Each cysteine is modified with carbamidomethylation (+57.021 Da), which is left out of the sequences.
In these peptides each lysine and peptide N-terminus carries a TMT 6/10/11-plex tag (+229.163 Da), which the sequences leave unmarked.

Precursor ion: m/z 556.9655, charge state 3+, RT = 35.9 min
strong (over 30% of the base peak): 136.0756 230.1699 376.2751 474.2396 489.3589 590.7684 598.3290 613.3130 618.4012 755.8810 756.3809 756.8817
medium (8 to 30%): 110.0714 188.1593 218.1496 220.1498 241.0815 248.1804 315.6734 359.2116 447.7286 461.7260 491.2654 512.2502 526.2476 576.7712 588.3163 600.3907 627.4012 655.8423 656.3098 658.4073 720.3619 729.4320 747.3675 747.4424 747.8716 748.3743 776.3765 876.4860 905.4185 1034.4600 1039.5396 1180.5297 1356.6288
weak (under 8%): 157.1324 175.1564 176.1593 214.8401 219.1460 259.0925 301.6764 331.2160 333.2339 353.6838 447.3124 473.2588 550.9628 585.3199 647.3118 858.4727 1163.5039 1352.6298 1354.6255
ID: EDRYEEEIK (prob. 99%)
Modifications: only the fixed ones | Formula: C67[13C]8H119N15[15N]2O25 | Theoretical neutral mass: 1667.8772 Da | Mass error: -1.5 ppm | Intensity explained: 58% | Backbone bonds with an ion: 8 of 8 | From protein: Tropomyosin alpha-1 chain (TPM1, P09493) | Residues: 218-226 | Measured neutral mass: 1667.875 Da | Residues whose order the peaks leave open: none
Fragment ions: 136.0756 imm Y, 230.1699 cleaved tag, 241.0815 internal-EE-H2O, 259.0925 internal-EE, 315.6734 b3^2, 331.2160 a1, 359.2116 b1, 376.2751 y1, 461.7260 b5^2, 474.2396 b2, 489.3589 y2, 526.2476 b6^2, 550.9628 p-H2O^3, 590.7684 b7^2, 598.3290 y7^2, 600.3907 y3-H2O, 613.3130 b3-NH3, 618.4012 y3, 647.3118 b8^2, 655.8423 y8^2, 729.4320 y4-H2O, 747.4424 y4, 776.3765 b4-NH3, 858.4727 y5-H2O, 876.4860 y5, 905.4185 b5-NH3, 1034.4600 b6-NH3, 1039.5396 y6, 1163.5039 b7-NH3, 1180.5297 b7

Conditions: The protease used was trypsin.